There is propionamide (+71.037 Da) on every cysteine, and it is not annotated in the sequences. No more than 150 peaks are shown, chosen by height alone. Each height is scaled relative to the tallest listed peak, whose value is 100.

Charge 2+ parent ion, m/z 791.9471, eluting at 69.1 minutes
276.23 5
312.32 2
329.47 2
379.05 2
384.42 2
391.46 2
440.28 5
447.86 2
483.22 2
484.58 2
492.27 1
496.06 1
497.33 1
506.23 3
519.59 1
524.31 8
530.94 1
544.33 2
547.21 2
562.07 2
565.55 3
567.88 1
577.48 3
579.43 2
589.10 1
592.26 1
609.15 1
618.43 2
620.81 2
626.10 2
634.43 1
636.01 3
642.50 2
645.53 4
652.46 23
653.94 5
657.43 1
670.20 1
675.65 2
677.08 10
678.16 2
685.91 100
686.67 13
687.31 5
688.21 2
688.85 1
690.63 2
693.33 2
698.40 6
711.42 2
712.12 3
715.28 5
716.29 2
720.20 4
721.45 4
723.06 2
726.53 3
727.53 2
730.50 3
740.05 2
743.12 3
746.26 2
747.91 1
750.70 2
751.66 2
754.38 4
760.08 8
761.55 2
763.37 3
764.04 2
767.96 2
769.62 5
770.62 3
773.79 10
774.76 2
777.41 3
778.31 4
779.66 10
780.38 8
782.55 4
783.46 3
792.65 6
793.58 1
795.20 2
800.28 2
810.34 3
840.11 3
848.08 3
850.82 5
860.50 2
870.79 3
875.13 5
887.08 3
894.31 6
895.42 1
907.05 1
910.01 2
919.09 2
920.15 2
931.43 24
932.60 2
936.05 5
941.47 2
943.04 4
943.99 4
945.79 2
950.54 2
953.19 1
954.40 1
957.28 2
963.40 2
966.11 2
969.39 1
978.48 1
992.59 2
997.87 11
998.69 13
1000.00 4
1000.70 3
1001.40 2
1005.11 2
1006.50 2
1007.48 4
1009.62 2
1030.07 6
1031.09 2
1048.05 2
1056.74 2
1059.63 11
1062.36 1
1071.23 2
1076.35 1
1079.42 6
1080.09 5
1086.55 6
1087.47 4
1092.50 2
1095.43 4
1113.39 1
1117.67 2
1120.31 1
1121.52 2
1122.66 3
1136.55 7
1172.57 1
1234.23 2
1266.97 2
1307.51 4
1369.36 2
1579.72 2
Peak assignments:
276.23	y2
777.41	y7
931.43	y9
1059.63	y10
685.91	y13 2+
524.31	b5
652.46	b6
992.59	b10
677.08	y13-H2O 2+
506.23	b5-H2O
932.60	y9 isotope
Top candidate: IVPTLQPGSVVTDTR [99%]
Modifications: none | Intensity explained: 31% | Bonds covered: 6 of 14 | Measured neutral mass: 1581.880 Da | Order not fixed by the main ion series: I1-V2, P3-L5, P7-G8, S9-V10, V11-D13, T14-R15

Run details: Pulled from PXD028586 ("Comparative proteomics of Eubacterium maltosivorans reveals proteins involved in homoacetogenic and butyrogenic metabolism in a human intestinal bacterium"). The biological material was derived from Eubacterium maltosivorans. Eubacterium maltosivorans, a human intestinal acetogen, was grown on lactate plus acetate, on H2/CO2, or on glucose to find proteins involved in lactate use and in the Wood-Ljungdahl pathway. Cell proteomes from each growth condition (three biological replicates each) were compared. Experimental condition: material: cells; time: late exponential phase. Digestion: trypsin. Recorded with CID fragmentation (instrument: LTQ Orbitrap). Low-resolution MS/MS; allow 0.5 m/z on fragment masses.